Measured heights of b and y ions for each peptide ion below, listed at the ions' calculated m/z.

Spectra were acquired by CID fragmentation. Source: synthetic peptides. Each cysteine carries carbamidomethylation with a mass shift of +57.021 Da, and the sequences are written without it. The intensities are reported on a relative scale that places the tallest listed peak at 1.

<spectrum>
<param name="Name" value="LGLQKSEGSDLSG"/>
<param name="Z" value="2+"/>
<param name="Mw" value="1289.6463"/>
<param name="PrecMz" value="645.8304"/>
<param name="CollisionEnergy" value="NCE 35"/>
<mz>276.155 284.197 391.182 412.255 440.206 478.214 504.236 508.256 535.236 540.350 560.778 564.798 589.288 608.314 627.382 664.278 751.310 756.425 813.446 879.405 900.479 1007.464 1015.505 1120.548 1128.589 1177.570</mz>
<intensity>0.040 0.060 0.030 0.280 0.060 0.050 0.040 0.580 0.170 0.170 0.260 1.000 0.130 0.770 0.180 0.050 0.170 0.280 0.090 0.230 0.180 0.140 0.240 0.030 0.160 0.050</intensity>
<annotation>"y(3)" "b(3)" "y(4)" "b(4)" "y(9)^2" "y(5)" "y(10)^2" "b(10)^2" "y(6)" "b(5)" "y(11)^2" "b(11)^2" "y(12)^2" "b(12)^2" "b(6)" "y(7)" "y(8)" "b(7)" "b(8)" "y(9)" "b(9)" "y(10)" "b(10)" "y(11)" "b(11)" "y(12)"</annotation>
</spectrum>

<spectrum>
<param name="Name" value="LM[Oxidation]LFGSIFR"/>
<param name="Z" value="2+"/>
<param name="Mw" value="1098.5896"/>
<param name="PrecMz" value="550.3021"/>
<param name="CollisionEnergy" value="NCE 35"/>
<mz>175.119 261.127 261.655 322.187 374.211 435.271 493.760 521.279 522.303 578.301 579.325 665.333 726.393 778.417 839.477 925.485 986.513</mz>
<intensity>0.020 0.320 0.030 0.090 0.200 0.040 0.160 0.120 0.100 0.020 0.350 0.010 0.490 0.030 1.000 0.020 0.020</intensity>
<annotation>"y(1)" "b(2)" "y(4)^2" "y(2)" "b(3)" "y(3)" "y(8)^2" "b(4)" "y(4)" "b(5)" "y(5)" "b(6)" "y(6)" "b(7)" "y(7)" "b(8)" "y(8)"</annotation>
</spectrum>

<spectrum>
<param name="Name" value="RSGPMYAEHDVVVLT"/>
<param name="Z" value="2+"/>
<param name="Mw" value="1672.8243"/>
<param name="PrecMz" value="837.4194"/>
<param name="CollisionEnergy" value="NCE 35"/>
<mz>572.746 573.295 622.280 671.814 721.348 763.356 777.890 782.441 892.398 1029.457 1144.484 1243.552 1342.621</mz>
<intensity>0.050 0.060 0.120 0.550 1.000 0.040 0.740 0.010 0.020 0.020 0.020 0.020 0.020</intensity>
<annotation>"b(10)^2" "y(10)^2" "b(11)^2" "b(12)^2" "b(13)^2" "b(7)" "b(14)^2" "y(7)" "b(8)" "b(9)" "b(10)" "b(11)" "b(12)"</annotation>
</spectrum>

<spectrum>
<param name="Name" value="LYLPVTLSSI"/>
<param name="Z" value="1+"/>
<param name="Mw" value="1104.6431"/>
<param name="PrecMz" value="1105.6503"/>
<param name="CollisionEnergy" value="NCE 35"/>
<mz>390.239 419.250 487.292 520.298 586.360 619.366 687.408 716.419 800.492 829.503 887.524 974.556 992.566</mz>
<intensity>0.050 0.020 0.010 0.040 0.250 0.030 0.490 1.000 0.600 0.310 0.170 0.270 0.040</intensity>
<annotation>"b(3)" "y(4)" "b(4)" "y(5)" "b(5)" "y(6)" "b(6)" "y(7)" "b(7)" "y(8)" "b(8)" "b(9)" "y(9)"</annotation>
</spectrum>

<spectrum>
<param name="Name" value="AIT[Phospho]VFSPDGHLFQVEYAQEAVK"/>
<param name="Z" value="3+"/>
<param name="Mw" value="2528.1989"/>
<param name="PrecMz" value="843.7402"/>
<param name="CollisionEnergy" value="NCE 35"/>
<mz>246.181 317.218 366.142 446.261 465.211 469.235 518.769 553.239 574.320 582.798 609.781 612.279 645.357 656.333 683.316 699.311 712.875 781.404 796.364 796.879 808.420 809.915 861.400 867.428 911.391 915.955 937.463 942.932 968.412 978.451 1033.005 1036.531 1042.480 1082.539 1105.471 1107.001 1142.520 1164.589 1173.046 1192.054 1218.555 1311.658 1365.624 1424.742</mz>
<intensity>0.010 0.020 0.090 0.050 0.080 0.040 0.010 0.020 0.130 0.020 0.020 0.100 0.240 0.080 0.050 0.090 0.030 0.120 0.070 0.070 0.440 0.230 0.070 0.030 0.020 0.730 0.370 0.040 0.020 0.040 1.000 0.220 0.050 0.350 0.020 0.020 0.030 0.090 0.270 0.080 0.020 0.080 0.030 0.020</intensity>
<annotation>"y(2)" "y(3)" "b(3)" "y(4)" "b(4)" "y(8)^2" "y(9)^2" "b(10)^2" "y(5)" "y(10)^2" "b(11)^2" "b(5)" "y(6)" "y(11)^2" "b(12)^2" "b(6)" "y(12)^2" "y(13)^2" "b(7)" "b(14)^2" "y(7)" "y(14)^2" "b(15)^2" "y(15)^2" "b(8)" "y(16)^2" "y(8)" "b(16)^2" "b(9)" "b(17)^2" "y(18)^2" "y(9)" "b(18)^2" "y(19)^2" "b(10)" "b(19)^2" "b(20)^2" "y(10)" "y(20)^2" "b(21)^2" "b(11)" "y(11)" "b(12)" "y(12)"</annotation>
</spectrum>

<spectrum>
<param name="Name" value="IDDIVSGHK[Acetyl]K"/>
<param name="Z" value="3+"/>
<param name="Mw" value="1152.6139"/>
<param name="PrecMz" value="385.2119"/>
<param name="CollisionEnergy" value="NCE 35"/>
<mz>229.118 299.669 317.218 344.145 349.203 405.745 454.277 457.229 463.259 511.299 520.772 598.331 697.399</mz>
<intensity>0.130 0.030 0.010 0.030 0.080 0.060 0.020 0.020 0.540 0.050 1.000 0.050 0.020</intensity>
<annotation>"b(2)" "y(5)^2" "y(2)" "b(3)" "y(6)^2" "y(7)^2" "y(3)" "b(4)" "y(8)^2" "y(4)" "y(9)^2" "y(5)" "y(6)"</annotation>
</spectrum>

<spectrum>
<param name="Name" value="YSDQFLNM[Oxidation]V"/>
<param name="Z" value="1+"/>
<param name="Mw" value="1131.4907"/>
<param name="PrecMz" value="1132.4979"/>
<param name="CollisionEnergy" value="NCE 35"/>
<mz>379.165 492.249 494.188 639.317 641.257 754.341 767.376 868.384 882.403 969.435 1015.419</mz>
<intensity>0.190 0.220 0.080 0.410 0.280 0.670 0.150 0.610 0.160 0.040 1.000</intensity>
<annotation>"y(3)" "y(4)" "b(4)" "y(5)" "b(5)" "b(6)" "y(6)" "b(7)" "y(7)" "y(8)" "b(8)"</annotation>
</spectrum>

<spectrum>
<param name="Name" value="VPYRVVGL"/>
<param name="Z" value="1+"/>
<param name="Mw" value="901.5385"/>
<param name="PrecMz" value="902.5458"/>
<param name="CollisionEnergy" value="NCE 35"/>
<mz>288.192 360.192 387.260 516.293 543.361 615.361 706.425 714.430 771.451 803.477</mz>
<intensity>0.024 0.071 0.024 0.953 0.647 0.282 0.577 0.247 1.000 0.235</intensity>
<annotation>"y(3)" "b(3)" "y(4)" "b(4)" "y(5)" "b(5)" "y(6)" "b(6)" "b(7)" "y(7)"</annotation>
</spectrum>